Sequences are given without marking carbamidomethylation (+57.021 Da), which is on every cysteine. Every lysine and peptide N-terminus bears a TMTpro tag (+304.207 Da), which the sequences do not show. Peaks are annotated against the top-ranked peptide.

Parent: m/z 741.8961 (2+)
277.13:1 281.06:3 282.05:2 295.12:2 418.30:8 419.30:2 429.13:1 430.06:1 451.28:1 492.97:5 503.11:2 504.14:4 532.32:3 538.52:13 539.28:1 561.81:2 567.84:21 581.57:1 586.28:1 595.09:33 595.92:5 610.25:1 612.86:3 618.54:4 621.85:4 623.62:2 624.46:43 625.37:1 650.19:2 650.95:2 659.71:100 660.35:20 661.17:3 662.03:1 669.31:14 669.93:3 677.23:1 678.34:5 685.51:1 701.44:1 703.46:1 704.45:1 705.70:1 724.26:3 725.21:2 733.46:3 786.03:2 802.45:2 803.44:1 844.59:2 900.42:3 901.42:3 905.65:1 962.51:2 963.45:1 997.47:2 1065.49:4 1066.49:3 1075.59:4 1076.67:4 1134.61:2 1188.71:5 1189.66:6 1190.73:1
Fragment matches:
1065.49,y9
418.30,b1
1075.59,b7
1188.71,b8
419.30,b1 13C
Proposed sequence: LPADTCLLEF, high, 90%
Molecular formula: C61[13C]7H108N12[15N]2O20S
Calculated monoisotopic mass: 1481.7761 Da
Explained intensity: 6%
Cleavages seen: 3 of 9
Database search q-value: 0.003
Protein's organism: Homo sapiens
Precursor neutral mass: 1481.778 Da
Termini: one end was not made by the enzyme

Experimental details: The sample was obtained from Homo sapiens. Recorded for this sample: material: retina (macular punch inferior to fovea); mixed in multiplex: post-mortem interval 12 h and 18 h, 7 donors; fraction: high pH fraction 23% acetonitrile. Proteins were subjected to digestion with trypsin. Measured on Orbitrap Eclipse (CID). The fragment scans are low resolution (about ±0.5 m/z).